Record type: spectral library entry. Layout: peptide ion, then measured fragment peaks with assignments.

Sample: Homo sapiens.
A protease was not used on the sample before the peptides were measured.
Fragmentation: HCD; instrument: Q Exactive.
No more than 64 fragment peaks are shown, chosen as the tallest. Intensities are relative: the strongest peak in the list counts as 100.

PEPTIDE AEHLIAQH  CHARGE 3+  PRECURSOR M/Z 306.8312
69.071 = 4
70.066 = 11
72.082 = 21
83.086 = 6
84.045 = 12 = E-18 immonium
84.081 = 25
85.065 = 5
86.061 = 5
86.097 = 95 = L/I immonium
101.060 = 7
102.055 = 11 = E immonium
104.071 = 76
110.072 = 40 = H immonium
111.081 = 5
116.071 = 7
120.081 = 6
122.081 = 100
127.076 = 18
129.102 = 24
130.087 = 11
132.102 = 4
133.050 = 4
134.081 = 14
156.077 = 50 = y1
157.087 = 8
167.107 = 18
173.092 = 6 = a2
174.149 = 6
183.100 = 5
185.119 = 20
188.590 = 7
202.588 = 4
214.144 = 4
215.138 = 4
218.140 = 15
218.175 = 30
219.032 = 6
221.104 = 5
222.018 = 10
234.178 = 8
245.092 = 4
246.133 = 4
249.098 = 14
262.495 = 5
267.109 = 18 = y2-17
268.663 = 9
270.170 = 5
288.180 = 21
300.192 = 7
338.146 = 18 = b3
355.172 = 16 = y3
359.702 = 6 = y6(2+)
362.184 = 6 = int EHL-18
369.226 = 6
375.899 = 6
380.191 = 7 = int EHL
386.158 = 4
415.220 = 7 = y7-18(2+)
423.742 = 4
424.227 = 5 = y7(2+)
451.231 = 6 = b4
468.255 = 7 = y4
480.327 = 6
581.340 = 7 = y5
Chance of being right: 0.99

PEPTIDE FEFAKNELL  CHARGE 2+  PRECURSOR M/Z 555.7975
84.045 = 6 = E-18 immonium
84.081 = 9 = K-17 immonium
86.097 = 100 = L/I immonium
87.056 = 4 = N immonium
101.071 = 4
102.055 = 12 = E immonium
104.071 = 6
110.072 = 7
118.086 = 6
120.081 = 95 = F immonium
122.082 = 7
129.102 = 19
132.102 = 23 = y1
136.076 = 16
147.102 = 5
159.092 = 4
166.086 = 18
169.134 = 5
173.092 = 5
173.129 = 5
189.087 = 6
191.143 = 5
197.129 = 7
201.087 = 8
201.124 = 7
215.139 = 7
217.082 = 5
219.113 = 4
219.133 = 21
231.096 = 4
243.134 = 9
249.124 = 28 = a2
277.119 = 22 = b2
283.144 = 10
313.155 = 13
350.211 = 6
400.230 = 5
435.133 = 6
442.241 = 53
472.284 = 4
527.331 = 32
547.261 = 6
590.295 = 4
681.388 = 5
687.408 = 5 = y6
694.331 = 13
695.333 = 15
697.441 = 4
703.382 = 7
727.409 = 5
768.414 = 5
770.451 = 5
798.446 = 25
834.471 = 10 = y7
862.455 = 5
863.464 = 8
866.408 = 11 = b7
868.466 = 5
890.446 = 6
891.455 = 11
917.529 = 5
945.514 = 11 = y8-18
963.501 = 4 = y8
981.449 = 4
Chance of being right: 0.90

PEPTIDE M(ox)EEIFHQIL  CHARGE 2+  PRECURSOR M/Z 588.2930
84.045 = 7 = E-18 immonium
84.081 = 9
86.097 = 59 = L/I immonium
87.045 = 4
101.071 = 9 = Q immonium
102.055 = 6 = E immonium
104.071 = 7
110.072 = 6 = H immonium
113.060 = 14
120.081 = 22 = F immonium
122.081 = 9
129.055 = 7
129.091 = 16
129.103 = 15
131.070 = 44
132.102 = 24 = y1
133.086 = 4
136.076 = 6
147.102 = 100
149.081 = 35
173.092 = 6
175.087 = 34
185.117 = 11
187.072 = 4
187.096 = 8
201.087 = 4
201.125 = 4
203.127 = 23
205.107 = 14
215.139 = 6
219.134 = 8
221.138 = 16
223.118 = 10
231.170 = 6
242.150 = 4
243.134 = 7
245.186 = 4 = y2
249.090 = 6 = a2
274.155 = 4
277.086 = 8 = b2
277.164 = 11
279.146 = 5
295.176 = 4
351.202 = 4
406.128 = 7 = b3
413.193 = 4 = int FHQ
434.203 = 12
466.202 = 12 = b7(2+)
473.218 = 5
504.320 = 4
510.303 = 4 = y4
526.277 = 4 = int IFHQ
556.292 = 4 = precursor-64(2+)
655.318 = 4
726.331 = 4
739.405 = 8
743.356 = 22
803.338 = 4 = b6
886.467 = 4
899.504 = 4 = y7
931.425 = 4
945.431 = 15
957.503 = 4
1044.498 = 4
Chance of being right: 0.99

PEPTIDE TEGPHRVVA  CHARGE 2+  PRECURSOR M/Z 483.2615
70.066 = 43 = P immonium
72.081 = 77 = V immonium
74.061 = 24 = a1
84.045 = 32 = E-18 immonium
84.081 = 43
86.097 = 100
90.055 = 24 = y1
101.071 = 22
102.055 = 17 = E immonium
104.071 = 29
110.072 = 20 = H immonium
116.071 = 9
118.087 = 14
122.081 = 26
129.102 = 51
132.102 = 36
155.081 = 9 = int GP
159.076 = 9
161.092 = 35
166.053 = 24
171.076 = 13
173.092 = 21
189.087 = 23
189.123 = 19 = y2
197.128 = 10
199.071 = 9
201.087 = 26
203.103 = 55 = a2
215.139 = 10
217.082 = 12
231.097 = 44 = b2
240.134 = 11
243.133 = 14
291.179 = 14 = y5(2+)
323.693 = 19
339.669 = 10 = b6(2+)
339.707 = 9 = y6(2+)
344.638 = 17
351.250 = 9
353.644 = 12
362.116 = 10
368.217 = 81 = y7(2+)
375.206 = 22
389.205 = 40 = b7(2+)
423.734 = 11 = y8-18(2+)
424.740 = 27
429.731 = 11 = b8-18(2+)
432.739 = 15 = y8(2+)
438.739 = 40 = b8(2+)
444.294 = 15 = y4
455.236 = 11
466.228 = 11
473.769 = 13
474.263 = 15 = precursor-18(2+)
474.750 = 9 = precursor-17(2+)
581.349 = 12 = y5
600.268 = 17
678.412 = 17 = y6
705.286 = 10
706.280 = 25
735.426 = 68 = y7
777.295 = 19
804.335 = 14
833.364 = 10
Chance of being right: 0.99

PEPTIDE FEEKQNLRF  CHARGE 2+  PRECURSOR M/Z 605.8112
84.045 = 12 = E-18 immonium
84.081 = 7 = K-17 immonium
86.097 = 100 = L/I immonium
89.060 = 14
101.071 = 20 = Q immonium
102.055 = 10 = E immonium
103.076 = 12
104.071 = 11
110.072 = 5
113.060 = 6
120.081 = 80 = F immonium
122.081 = 12
129.091 = 8
129.102 = 13
131.070 = 18
132.102 = 11
133.086 = 14
136.076 = 13
147.102 = 64
149.081 = 23
166.086 = 13 = y1
185.117 = 5
202.107 = 5
203.127 = 11
205.106 = 5
220.097 = 7
221.138 = 17
223.118 = 5
235.075 = 5
243.134 = 6
249.123 = 54 = a2
267.080 = 12
277.118 = 33 = b2
288.202 = 7
295.176 = 5
298.661 = 7
336.104 = 6
388.100 = 43
393.136 = 7
405.177 = 11
406.159 = 6 = b3
417.246 = 14
435.271 = 6 = y3
458.748 = 13 = y7-18(2+)
466.654 = 8
497.246 = 7
545.306 = 11
546.290 = 23
549.271 = 8
588.375 = 5
596.315 = 40
658.389 = 10
659.374 = 23
681.405 = 7
709.399 = 48
776.354 = 6 = b6
794.488 = 23
805.459 = 12 = y6
806.442 = 35
822.483 = 40
891.505 = 7
917.477 = 9 = y7-17
934.500 = 50 = y7
1063.544 = 10 = y8
Chance of being right: 0.90

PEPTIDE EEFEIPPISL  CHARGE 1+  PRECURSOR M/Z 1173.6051
86.097 = 2 = L/I immonium
113.060 = 2
120.081 = 2 = F immonium
129.091 = 2
131.070 = 5
147.102 = 12
149.081 = 3
185.117 = 1
203.128 = 3
211.144 = 1 = int IP
221.138 = 1
259.090 = 1 = b2
277.118 = 3 = int EF
308.197 = 5 = int IPP
388.150 = 2
390.203 = 1 = int FEI
395.229 = 3 = int PPIS
406.160 = 2 = b3
413.238 = 1
429.270 = 3 = y4
508.314 = 2 = y5-18
517.192 = 2
526.324 = 100 = y5
535.203 = 5 = b4
620.292 = 1 = a5
632.256 = 1
639.408 = 2 = y6
648.287 = 2 = b5
955.475 = 1 = b8
Chance of being right: 0.99